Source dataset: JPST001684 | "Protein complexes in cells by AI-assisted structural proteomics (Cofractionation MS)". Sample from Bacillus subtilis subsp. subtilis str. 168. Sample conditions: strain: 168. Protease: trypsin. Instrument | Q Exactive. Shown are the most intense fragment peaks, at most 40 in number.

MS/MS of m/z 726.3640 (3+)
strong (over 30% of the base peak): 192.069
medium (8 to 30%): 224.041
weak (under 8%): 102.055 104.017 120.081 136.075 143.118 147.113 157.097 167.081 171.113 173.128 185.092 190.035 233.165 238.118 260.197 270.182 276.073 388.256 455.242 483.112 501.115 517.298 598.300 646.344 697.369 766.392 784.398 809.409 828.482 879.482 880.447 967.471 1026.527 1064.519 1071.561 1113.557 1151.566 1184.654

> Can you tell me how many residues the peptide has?
Residues: 19.

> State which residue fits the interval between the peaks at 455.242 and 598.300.
The gap amounts to 143.058; the matching residue is glutamate (E) with methylation at residue mass 143.058.

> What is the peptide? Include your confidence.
{"FLGHE[Methyl]VSIESPSAYEEQLK": 0.90}

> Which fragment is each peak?
102.055 (immonium E) | 120.081 (immonium F) | 136.075 (immonium Y) | 147.113 (y1) | 233.165 (a2) | 260.197 (y2) | 388.256 (y3) | 455.242 (b4) | 517.298 (y4) | 598.300 (b5) | 646.344 (y5) | 697.369 (b6) | 766.392 (b7-H2O) | 784.398 (b7) | 809.409 (y6) | 879.482 (b8-H2O) | 880.447 (y7) | 967.471 (y8) | 1026.527 (b9) | 1064.519 (y9) | 1113.557 (b10) | 1151.566 (y10)

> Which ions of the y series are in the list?
y1, y2, y3, y4, y5, y6, y7, y8, y9 and y10.